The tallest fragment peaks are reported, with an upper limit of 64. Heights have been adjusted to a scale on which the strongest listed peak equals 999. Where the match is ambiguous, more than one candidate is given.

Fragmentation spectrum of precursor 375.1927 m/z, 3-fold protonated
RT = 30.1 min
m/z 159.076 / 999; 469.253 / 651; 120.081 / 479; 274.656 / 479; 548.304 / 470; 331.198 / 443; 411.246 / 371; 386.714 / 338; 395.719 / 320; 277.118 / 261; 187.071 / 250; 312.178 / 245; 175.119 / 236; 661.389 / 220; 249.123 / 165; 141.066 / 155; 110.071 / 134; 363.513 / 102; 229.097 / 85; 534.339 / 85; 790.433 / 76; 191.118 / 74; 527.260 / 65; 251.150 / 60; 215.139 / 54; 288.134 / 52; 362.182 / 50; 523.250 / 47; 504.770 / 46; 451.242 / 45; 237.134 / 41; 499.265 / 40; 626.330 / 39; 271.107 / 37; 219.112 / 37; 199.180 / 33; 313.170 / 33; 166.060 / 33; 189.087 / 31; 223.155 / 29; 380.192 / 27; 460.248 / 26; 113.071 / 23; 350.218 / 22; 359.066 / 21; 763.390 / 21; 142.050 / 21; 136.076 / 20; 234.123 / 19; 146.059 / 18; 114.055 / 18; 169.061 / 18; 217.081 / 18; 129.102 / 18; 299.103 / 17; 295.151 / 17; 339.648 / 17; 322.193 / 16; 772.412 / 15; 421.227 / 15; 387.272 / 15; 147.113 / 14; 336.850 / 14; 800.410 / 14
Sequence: DAFEIHVHR (0.99)
Mods: none
Monoisotopic mass: 1122.5570 Da
Mass error: -0.7 ppm
Intensity explained: 85%
Bonds covered: 8 of 8
Protein's organism: Homo sapiens
Residues whose order the peaks leave open: none
Fragment annotation: [(175.119, "y1"), (312.178, "y2"), (411.246, "y3"), (548.304, "y4"), (274.656, "y4++"), (661.389, "y5"), (331.198, "y5++"), (790.433, "y6"), (395.719, "y6++"), (469.253, "y7++"), (313.170, "y7+++"), (504.770, "y8++"), (336.850, "y8+++"), (187.071, "b2"), (295.151, "y2-NH3"), (386.714, "y6-H2O++"), (460.248, "y7-H2O++"), (169.061, "b2-H2O"), (159.076, "a2"), (191.118, "internal AF-CO"), (219.112, "internal AF"), (223.155, "internal IH-CO"), (237.134, "internal HV"), (249.123, "internal FE-CO"), (251.150, "internal IH"), (277.118, "internal FE"), (350.218, "internal IHV"), (362.182, "internal EIH-H2O"), (380.192, "internal EIH"), (527.260, "internal FEIH"), (110.071, "immonium H"), (120.081, "immonium F")]

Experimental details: Sample origin: Homo sapiens. Experimental condition: clinical group: histologically normal; time: adult; material: lung; extract: basic reversed-phase peptide fractionation; method: basic reversed-phase fractionation, LTQ Orbitrap Velos; fraction: 13. The fragments were produced by HCD.